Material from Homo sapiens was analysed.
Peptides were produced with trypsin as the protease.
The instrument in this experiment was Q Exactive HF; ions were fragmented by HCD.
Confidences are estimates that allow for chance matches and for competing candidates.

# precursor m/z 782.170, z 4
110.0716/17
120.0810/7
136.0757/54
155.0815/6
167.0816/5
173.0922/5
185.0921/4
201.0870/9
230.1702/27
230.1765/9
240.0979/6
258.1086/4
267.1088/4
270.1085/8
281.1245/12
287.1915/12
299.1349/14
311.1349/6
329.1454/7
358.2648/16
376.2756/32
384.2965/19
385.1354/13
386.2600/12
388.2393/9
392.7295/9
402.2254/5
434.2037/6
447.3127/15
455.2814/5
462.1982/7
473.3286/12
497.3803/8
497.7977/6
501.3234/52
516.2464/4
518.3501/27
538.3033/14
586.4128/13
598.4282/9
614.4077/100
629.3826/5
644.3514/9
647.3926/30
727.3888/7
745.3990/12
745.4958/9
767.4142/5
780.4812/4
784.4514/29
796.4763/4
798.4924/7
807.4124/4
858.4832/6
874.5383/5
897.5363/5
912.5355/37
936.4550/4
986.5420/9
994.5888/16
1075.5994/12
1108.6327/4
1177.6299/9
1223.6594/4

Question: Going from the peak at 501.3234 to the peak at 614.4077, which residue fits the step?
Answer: Between the peaks lies a gap of 113.0843, matching leucine or isoleucine (L/I), for which the residue mass is 113.0841.

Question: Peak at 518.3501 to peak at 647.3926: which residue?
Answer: With a residue mass of 129.0426, glutamate (E) matches the gap of 129.0425.

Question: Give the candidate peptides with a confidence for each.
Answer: (tmt)-TGLIPSNYVAEQAESIDNPLHEAAK(tmt) - 0.99

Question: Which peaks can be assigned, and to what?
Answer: 110.0716 imm(H) | 136.0757 imm(Y) | 167.0816 int PS-H2O | 173.0922 int AE-CO | 185.0921 int PS | 201.0870 int AE | 230.1702 tag ion | 240.0979 int EQ-H2O | 258.1086 int EQ | 267.1088 int HE | 281.1245 int PSN-H2O | 299.1349 int PSN | 311.1349 int AEQ-H2O | 329.1454 int AEQ | 358.2648 y1-H2O | 376.2756 y1 | 388.2393 b2 | 392.7295 y5^2 | 447.3127 y2 | 462.1982 int PSNY | 473.3286 a3 | 497.7977 y7^2 | 501.3234 b3 | 518.3501 y3 | 586.4128 a4 | 614.4077 b4 | 629.3826 y4-H2O | 647.3926 y4 | 780.4812 b6-H2O | 784.4514 y5 | 798.4924 b6 | 897.5363 y6 | 912.5355 b7 | 994.5888 y7 | 1075.5994 b8 | 1108.6327 y8 | 1223.6594 y9

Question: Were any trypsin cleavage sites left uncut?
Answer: No missed cleavages.